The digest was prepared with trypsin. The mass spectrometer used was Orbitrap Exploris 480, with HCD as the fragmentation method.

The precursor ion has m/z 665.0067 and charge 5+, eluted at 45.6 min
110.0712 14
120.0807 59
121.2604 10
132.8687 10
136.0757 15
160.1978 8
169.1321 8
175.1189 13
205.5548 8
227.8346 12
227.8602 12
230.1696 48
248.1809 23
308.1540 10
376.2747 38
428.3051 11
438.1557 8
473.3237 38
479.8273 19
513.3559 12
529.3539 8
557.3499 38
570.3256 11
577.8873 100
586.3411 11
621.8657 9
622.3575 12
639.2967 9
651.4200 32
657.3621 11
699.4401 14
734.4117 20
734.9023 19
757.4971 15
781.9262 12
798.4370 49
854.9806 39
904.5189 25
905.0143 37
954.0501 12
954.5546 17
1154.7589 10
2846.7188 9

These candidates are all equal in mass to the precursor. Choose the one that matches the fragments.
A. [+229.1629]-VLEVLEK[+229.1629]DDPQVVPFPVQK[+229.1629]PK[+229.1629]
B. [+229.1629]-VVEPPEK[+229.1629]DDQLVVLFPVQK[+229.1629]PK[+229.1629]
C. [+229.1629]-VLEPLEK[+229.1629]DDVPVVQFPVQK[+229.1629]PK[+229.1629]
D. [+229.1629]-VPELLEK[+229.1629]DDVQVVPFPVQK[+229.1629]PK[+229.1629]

Choose B, [+229.1629]-VVEPPEK[+229.1629]DDQLVVLFPVQK[+229.1629]PK[+229.1629]. Number of matched b and y ions: 7 for A, 15 for B, 7 for C and 7 for D.

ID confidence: almost certain
Ions assigned: 376.2747 is y1 | 473.3237 is y2 | 479.8273 is y4++ | 529.3539 is y5++ | 1154.7589 is y6 | 577.8873 is y6++ | 651.4200 is y7++ | 757.4971 is y9++ | 428.3051 is b2 | 557.3499 is b3 | 734.4117 is b9++ | 798.4370 is b10++ | 854.9806 is b11++ | 904.5189 is b12++ | 954.0501 is b13++ | 699.4401 is y8-NH3++ | 120.0807 is immonium F | 230.1696 is tag ion | 905.0143 is b12++ M+1 | 954.5546 is b13++ M+1